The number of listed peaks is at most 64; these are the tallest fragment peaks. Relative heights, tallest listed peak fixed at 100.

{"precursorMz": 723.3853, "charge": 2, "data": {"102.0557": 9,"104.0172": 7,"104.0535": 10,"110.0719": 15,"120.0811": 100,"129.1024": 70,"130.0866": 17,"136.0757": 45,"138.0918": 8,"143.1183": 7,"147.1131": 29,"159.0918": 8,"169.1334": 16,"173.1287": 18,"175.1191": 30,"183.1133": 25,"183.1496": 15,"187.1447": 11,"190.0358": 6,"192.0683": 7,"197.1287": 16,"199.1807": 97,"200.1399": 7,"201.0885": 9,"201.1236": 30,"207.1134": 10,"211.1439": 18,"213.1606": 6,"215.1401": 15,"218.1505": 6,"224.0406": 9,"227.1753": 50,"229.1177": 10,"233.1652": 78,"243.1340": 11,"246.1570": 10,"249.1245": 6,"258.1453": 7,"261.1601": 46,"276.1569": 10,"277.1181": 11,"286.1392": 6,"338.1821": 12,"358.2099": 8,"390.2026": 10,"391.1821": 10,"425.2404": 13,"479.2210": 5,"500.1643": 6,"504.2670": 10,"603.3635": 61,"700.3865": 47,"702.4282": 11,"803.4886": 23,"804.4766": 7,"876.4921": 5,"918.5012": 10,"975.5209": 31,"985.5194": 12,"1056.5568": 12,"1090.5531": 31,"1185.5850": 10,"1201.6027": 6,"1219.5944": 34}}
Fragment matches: imm E (102.06), imm F (120.08), y1 (175.12), a2 (199.18), b2 (227.18), y2 (246.16), PFI internal (358.21), y5 (603.36), y6 (702.43), y7 (803.49), y8 (918.50), y9 (975.52), y10 (1090.55), y11-H2O (1201.60), y11 (1219.59)
Possible sequences: {"LLEDGN(deam)TVPFIAR": "high"}
Modifications: deamidation on N6 | Calculated mass: 1444.7562 Da | Bond coverage: 9 of 12 | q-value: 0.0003 | Taxon: Bacillus subtilis

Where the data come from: Origin (species): Bacillus subtilis subsp. subtilis str. 168. Proteolysis: trypsin. Acquired on Q Exactive.